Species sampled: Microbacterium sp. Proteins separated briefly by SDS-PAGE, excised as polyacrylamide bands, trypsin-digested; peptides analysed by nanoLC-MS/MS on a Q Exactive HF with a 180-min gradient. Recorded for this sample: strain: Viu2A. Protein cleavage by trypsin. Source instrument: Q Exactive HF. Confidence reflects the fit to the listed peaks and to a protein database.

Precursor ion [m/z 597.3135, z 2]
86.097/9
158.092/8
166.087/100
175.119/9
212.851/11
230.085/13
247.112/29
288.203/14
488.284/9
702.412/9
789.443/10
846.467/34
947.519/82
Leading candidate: VM[Oxidation]TGSTIAELR [secure, 99%]
Modifications: oxidation on M2
Molecular formula: C49H88N14O18S
Precursor error: +0.2 ppm
Matched intensity: 63%
Cleavages seen: 7 of 10
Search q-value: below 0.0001
Protein match: Carbamoyl phosphate synthase large chain (carB, A0AAJ5VEA5)
Position in protein: 868-878
Fragment matches: 947.52 y9 | 846.47 y8 | 247.11 b2 | 288.20 y2 | 789.44 y7 | 488.28 y4 | 175.12 y1 | 702.41 y6 | 86.10 immonium L/I | 158.09 y1-NH3